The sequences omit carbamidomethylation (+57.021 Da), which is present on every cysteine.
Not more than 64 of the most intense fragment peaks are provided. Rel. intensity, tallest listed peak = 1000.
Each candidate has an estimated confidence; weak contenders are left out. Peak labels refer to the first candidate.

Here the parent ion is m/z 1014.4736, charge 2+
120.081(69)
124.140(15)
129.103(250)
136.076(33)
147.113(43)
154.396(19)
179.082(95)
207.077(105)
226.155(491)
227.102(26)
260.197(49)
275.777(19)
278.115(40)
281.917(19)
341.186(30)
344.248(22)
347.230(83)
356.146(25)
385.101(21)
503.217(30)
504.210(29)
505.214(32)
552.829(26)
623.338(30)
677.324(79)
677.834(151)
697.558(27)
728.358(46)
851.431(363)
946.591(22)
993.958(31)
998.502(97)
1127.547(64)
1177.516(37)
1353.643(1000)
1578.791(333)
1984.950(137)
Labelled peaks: y1 (147.113); y2 (260.197); y3 (347.230); y5 (623.338); y7 (851.431); y8 (998.502); y9 (1127.547); y11 (1353.643); y11 2+ (677.324); y13 (1578.791); b1 (207.077); b2 (278.115); b10 (1177.516); y1-H2O (129.103); a1 (179.082); internal PK (226.155); internal PE (227.102); internal PEE (356.146); internal PEEF (503.217); internal EFPM (505.214); internal PKPEEF (728.358); F immonium (120.081); Y immonium (136.076)
Top candidate: [Carbamyl]-YAGDPKPEEFPMFESLK (90%)
Elemental formula: C93H134N20O29S
Mass error: -1.0 ppm
Share of listed intensity explained: 86%
Backbone bonds with an ion: 11 of 16
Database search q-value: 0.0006
Residues the ladder does not order: G3-D4, P5-K6, P7-E8, P11-M12, F13-E14

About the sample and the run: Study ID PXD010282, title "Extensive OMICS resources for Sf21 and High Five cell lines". Organisms in this study: Spodoptera frugiperda and Trichoplusia ni. The sample: strain: High Five; material: cells; extract: tryptic peptides, high pH reversed-phase prefractionated; method: MaxQuant Andromeda peak list, HCD FTMS. Cleaved with trypsin. Note that fragments of known charge are reported as if singly charged.